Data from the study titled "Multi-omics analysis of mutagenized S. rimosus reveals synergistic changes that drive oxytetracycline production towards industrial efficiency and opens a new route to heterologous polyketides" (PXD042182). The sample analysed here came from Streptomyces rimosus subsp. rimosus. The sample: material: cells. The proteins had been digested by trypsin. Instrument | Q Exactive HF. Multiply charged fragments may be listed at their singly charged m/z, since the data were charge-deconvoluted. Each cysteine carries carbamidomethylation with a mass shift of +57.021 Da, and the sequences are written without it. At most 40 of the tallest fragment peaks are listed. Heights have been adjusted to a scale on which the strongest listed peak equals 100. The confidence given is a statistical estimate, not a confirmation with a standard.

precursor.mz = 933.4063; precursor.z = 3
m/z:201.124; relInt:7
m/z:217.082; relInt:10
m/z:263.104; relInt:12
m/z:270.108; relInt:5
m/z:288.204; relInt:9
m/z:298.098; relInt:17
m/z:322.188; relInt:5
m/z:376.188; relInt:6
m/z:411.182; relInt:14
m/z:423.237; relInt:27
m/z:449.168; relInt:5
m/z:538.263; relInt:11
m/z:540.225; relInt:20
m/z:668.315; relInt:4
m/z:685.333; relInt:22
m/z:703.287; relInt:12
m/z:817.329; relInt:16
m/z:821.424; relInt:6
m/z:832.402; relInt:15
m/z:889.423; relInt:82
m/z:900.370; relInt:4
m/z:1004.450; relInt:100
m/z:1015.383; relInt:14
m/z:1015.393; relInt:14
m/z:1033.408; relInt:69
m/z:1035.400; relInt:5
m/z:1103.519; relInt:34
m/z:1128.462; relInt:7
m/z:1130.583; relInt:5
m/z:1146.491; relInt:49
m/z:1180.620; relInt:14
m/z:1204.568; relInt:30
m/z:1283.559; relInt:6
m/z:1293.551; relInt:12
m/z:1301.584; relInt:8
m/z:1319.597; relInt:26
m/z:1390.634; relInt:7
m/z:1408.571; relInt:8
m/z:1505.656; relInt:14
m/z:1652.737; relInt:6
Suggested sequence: CHLEYNTDLFDADTVDGFFDTFR
ID confidence: firm
Close rivals: nothing close
Modifications: only the fixed ones; Molecular formula: C125H172N30O42S; Protein: Linear gramicidin synthase subunit B (lgrB1, A0ABY3YSQ8); Species: Streptomyces rimosus; Measured neutral mass: 2797.197 Da; Stretches of unproven order: C1-H2, T7-D8, F22-R23
Annotated peaks: 1004.450 is y8, 889.423 is y7, 1033.408 is b8, 1146.491 is b9, 1103.519 is y9, 1204.568 is y10, 423.237 is y3, 1319.597 is y11, 685.333 is y5, 540.225 is b4, 298.098 is b2, 817.329 is b6, 832.402 is y6, 411.182 is b3, 1505.656 is y13, 1015.393 is b8-H2O, 703.287 is b5, 1293.551 is b10, 263.104 is int. FD, 538.263 is y4, 217.082 is int. TD, 1301.584 is y11-H2O, 1390.634 is y12, 201.124 is int. TV, 376.188 is int. DLF, 1652.737 is y14, 322.188 is y2, 449.168 is int. FDAD, 900.370 is b7-H2O